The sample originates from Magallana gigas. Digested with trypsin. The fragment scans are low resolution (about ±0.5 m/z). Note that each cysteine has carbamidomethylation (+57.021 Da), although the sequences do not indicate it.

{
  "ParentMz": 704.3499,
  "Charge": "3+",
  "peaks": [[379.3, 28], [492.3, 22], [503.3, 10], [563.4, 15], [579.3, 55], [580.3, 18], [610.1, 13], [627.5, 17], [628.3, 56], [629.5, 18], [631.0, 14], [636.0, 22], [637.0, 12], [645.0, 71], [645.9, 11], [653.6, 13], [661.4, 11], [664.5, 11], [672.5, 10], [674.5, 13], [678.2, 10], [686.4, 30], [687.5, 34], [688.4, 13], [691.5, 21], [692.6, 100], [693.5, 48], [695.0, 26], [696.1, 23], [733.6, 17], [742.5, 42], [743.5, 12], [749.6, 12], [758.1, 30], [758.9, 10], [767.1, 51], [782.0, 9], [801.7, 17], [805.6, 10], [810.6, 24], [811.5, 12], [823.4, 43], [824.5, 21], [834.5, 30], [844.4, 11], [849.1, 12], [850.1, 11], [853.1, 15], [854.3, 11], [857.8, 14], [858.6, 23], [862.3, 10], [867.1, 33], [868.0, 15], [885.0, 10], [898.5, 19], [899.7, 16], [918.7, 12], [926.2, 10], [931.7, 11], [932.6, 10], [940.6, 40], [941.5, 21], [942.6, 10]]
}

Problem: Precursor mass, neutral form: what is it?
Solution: The calculation (m/z − 1.00728) × 3 returns 2110.028 Da.

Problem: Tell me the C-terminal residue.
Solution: Arginine [R].

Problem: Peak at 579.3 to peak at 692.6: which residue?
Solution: Taking the difference yields 113.3, in agreement with leucine or isoleucine (L/I), residue mass 113.1.

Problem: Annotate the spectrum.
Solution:
  379.3 y3+
  492.3 y4+
  563.4 b10++
  579.3 y5+
  580.3 y5+ M+1
  628.3 b5+
  629.5 b5+ M+1
  645.0 b11++
  692.6 y6+
  693.5 y6+ M+1
  742.5 y13++
  767.1 b13++
  810.6 b14++
  823.4 y7+
  824.5 y7+ M+1
  867.1 b15++
  940.6 b16++

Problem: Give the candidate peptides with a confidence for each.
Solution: YHVDLPQTGNYMLSLFGR
ID confidence: very strong, 99%

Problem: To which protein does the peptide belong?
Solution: Kyphoscoliosis peptidase (CGI_10015149, K1Q9Z3), residues 991 to 1008.

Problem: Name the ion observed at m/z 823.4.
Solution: Identity of m/z 823.4: y7+ - the last 7 residues (MLSLFGR), charge 1+.

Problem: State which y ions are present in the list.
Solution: y3, y4, y5, y6, y7 and y13.

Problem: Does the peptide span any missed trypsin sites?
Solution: No missed sites.